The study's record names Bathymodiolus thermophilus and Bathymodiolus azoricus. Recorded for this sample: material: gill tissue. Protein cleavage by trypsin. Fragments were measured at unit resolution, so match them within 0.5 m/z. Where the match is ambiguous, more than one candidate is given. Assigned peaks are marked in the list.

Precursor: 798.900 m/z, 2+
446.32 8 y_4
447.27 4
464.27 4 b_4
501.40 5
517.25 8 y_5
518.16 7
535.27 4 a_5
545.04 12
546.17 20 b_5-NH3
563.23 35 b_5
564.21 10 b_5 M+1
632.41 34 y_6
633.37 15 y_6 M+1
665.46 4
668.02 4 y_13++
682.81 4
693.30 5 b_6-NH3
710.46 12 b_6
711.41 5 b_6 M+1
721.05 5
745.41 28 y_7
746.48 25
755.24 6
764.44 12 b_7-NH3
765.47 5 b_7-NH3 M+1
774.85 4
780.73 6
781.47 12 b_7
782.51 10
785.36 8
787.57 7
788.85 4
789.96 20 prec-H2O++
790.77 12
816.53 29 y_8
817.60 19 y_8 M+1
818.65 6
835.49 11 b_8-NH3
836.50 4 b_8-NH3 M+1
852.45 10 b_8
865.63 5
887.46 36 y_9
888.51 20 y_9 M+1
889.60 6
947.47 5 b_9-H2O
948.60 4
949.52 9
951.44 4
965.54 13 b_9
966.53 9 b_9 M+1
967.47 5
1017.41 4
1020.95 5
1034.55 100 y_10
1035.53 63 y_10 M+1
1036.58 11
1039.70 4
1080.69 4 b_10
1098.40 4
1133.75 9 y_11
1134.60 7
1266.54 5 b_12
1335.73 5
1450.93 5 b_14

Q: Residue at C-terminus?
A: Lysine, K.

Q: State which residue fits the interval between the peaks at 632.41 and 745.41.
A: Gap 113.00: leucine or isoleucine (L/I), residue mass 113.08.

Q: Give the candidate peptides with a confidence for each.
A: FDSNVFAAIDADIAK
Assignment confidence: 99%
Could also be: none close

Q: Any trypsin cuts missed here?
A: No site was missed.

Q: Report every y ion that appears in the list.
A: y4, y5, y6, y7, y8, y9, y10, y11 and y13.